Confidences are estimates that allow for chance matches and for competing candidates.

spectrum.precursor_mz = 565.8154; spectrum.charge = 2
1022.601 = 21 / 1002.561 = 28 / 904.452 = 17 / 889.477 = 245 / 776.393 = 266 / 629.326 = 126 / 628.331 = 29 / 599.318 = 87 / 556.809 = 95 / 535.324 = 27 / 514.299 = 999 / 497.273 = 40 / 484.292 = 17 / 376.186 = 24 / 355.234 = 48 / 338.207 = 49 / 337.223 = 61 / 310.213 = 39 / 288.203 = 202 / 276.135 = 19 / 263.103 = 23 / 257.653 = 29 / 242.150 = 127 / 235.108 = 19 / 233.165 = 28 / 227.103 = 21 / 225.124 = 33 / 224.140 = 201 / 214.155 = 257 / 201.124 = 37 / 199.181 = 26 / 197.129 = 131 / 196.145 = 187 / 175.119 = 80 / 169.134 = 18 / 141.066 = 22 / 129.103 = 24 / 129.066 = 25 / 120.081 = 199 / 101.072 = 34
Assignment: QLIFDPEIR
Probability correct: 99%
Mods: none
Molecular formula: C52H83N13O15
Explained intensity: 84%
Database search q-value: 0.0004
Neutral mass: 1129.616 Da
Residues whose order the peaks leave open: P6-E7
Peak assignments: 514.299 y4, 776.393 y6, 214.155 a2, 889.477 y7, 288.203 y2, 224.140 b2-H2O, 120.081 imm(F), 242.150 b2, 629.326 y5, 556.809 precursor-H2O(2+), 599.318 b5-H2O, 175.119 y1, 337.223 b3-H2O, 338.207 b3-NH3, 355.234 b3, 497.273 y4-NH3, 101.072 a1, 225.124 b2-NH3, 257.653 y4(2+), 1002.561 y8, 376.186 int(IFD), 263.103 int(FD), 227.103 int(PE), 235.108 int(FD-CO), 484.292 b4-H2O

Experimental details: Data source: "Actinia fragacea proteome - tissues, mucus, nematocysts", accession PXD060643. Derived from Actinia fragacea. Experimental condition: extract: SDT buffer protein extract, trypsin digest. Digestion enzyme: trypsin. Spectra were recorded on Q Exactive HF using HCD fragmentation.